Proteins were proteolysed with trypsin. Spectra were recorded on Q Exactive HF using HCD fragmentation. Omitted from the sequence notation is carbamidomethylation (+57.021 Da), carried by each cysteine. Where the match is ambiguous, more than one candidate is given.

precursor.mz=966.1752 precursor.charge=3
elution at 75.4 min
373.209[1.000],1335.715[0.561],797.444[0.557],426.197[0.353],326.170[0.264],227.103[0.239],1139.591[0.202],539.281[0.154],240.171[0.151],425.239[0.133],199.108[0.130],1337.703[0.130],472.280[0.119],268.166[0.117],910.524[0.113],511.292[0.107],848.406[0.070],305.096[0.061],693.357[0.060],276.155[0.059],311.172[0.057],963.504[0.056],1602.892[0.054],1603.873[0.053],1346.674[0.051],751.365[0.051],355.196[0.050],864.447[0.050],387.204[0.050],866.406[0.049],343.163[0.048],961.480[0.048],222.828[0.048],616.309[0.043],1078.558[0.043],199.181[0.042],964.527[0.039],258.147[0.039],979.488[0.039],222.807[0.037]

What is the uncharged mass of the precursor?
2895.504 Da [(m/z − 1.00728) × 3].

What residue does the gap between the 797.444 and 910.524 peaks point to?
Gap: 113.080 | Match: leucine or isoleucine (L/I) | Residue mass: 113.084

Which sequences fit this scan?
ILCATGYSLVSEPGLPVNDIPEVVPEK - high

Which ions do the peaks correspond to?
{"y3+": 373.209, "y12+": 1335.715, "y7+": 797.444, "internal PVND": 426.197, "internal DIP": 326.170, "internal EP": 227.103, "y10+": 1139.591, "internal PVNDI": 539.281, "internal PEVV": 425.239, "internal EP-CO": 199.108, "y4+": 472.280, "internal PGL": 268.166, "y8+": 910.524, "b8-H2O+": 848.406, "y2+": 276.155, "internal PVN": 311.172, "y15+": 1602.892, "y3-H2O+": 355.196, "b3+": 387.204, "b8+": 866.406, "internal NDI": 343.163, "b9-H2O+": 961.480, "b6+": 616.309, "b10+": 1078.558, "a2+": 199.181, "y2-H2O+": 258.147, "b9+": 979.488}